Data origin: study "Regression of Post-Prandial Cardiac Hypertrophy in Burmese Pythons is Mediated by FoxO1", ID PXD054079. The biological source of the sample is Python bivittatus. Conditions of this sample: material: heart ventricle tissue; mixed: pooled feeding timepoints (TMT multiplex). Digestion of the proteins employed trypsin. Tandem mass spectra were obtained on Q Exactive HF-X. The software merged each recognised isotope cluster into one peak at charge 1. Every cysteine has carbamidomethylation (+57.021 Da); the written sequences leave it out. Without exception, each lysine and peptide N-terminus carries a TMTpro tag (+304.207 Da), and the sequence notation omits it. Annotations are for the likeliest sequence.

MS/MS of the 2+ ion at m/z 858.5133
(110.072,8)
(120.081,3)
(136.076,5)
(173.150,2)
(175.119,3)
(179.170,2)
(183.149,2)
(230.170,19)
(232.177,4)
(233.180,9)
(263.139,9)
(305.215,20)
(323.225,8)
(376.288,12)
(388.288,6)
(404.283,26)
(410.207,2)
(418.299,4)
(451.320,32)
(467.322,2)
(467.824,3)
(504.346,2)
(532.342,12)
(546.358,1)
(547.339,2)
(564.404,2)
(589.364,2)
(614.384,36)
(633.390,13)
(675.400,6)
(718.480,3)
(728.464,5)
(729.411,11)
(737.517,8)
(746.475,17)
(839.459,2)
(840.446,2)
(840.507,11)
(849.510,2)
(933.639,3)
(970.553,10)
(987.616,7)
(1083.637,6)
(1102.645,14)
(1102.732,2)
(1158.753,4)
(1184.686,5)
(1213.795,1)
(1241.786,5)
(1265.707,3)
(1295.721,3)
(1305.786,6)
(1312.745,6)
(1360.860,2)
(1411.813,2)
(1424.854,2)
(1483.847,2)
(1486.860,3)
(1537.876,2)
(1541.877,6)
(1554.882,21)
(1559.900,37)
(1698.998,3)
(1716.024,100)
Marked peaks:
y1	451.32
y2	614.38
y3	729.41
y5	970.55
y6	1083.64
y7	1184.69
y8	1312.75
b1	404.28
b2	532.34
b3	633.39
b4	746.48
b6	987.62
b7	1102.65
b8	1265.71
y4-H2O	839.46
y4-NH3	840.45
y8-NH3	1295.72
b4-H2O	728.46
a1	376.29
a2	504.35
a4	718.48
precursor-H2O^2+	849.51
precursor	1716.02
immonium Y	136.08
intact tag	305.22
Ranked matches:
- VQTLLQDYK (prob. 0.99)
Precursor error: +0.3 ppm
Share of listed intensity explained: 62%
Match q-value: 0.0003
Protein match: Solute carrier family 25 member 51 (SLC25A51, A0A9F5N2N5)
Position in protein: 137-145
Organism: Python bivittatus